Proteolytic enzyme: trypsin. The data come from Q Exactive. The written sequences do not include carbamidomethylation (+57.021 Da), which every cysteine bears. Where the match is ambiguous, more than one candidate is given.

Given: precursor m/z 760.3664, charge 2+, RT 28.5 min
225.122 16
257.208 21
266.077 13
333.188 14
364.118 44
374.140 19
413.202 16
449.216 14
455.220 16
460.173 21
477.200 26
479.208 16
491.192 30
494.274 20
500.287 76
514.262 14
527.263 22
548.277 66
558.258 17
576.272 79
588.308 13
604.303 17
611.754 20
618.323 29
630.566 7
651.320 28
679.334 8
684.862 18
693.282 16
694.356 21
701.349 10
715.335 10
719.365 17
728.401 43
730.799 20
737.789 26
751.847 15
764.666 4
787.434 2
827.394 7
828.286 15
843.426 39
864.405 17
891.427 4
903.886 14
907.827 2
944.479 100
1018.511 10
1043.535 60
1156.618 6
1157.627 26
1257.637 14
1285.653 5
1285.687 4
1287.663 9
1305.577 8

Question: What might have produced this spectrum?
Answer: SM(ox)ELVTDVEPEVR (high, 99%)

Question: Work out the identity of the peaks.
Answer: b3 364.118 | y7-H2O++ 413.202 | b4 477.200 | y4 500.287 | a5 548.277 | b5-H2O 558.258 | b5 576.272 | y6 728.401 | precursor-NH3++ 751.847 | y7 843.426 | b8 891.427 | y8 944.479 | y9 1043.535 | y10 1156.618 | y11 1285.653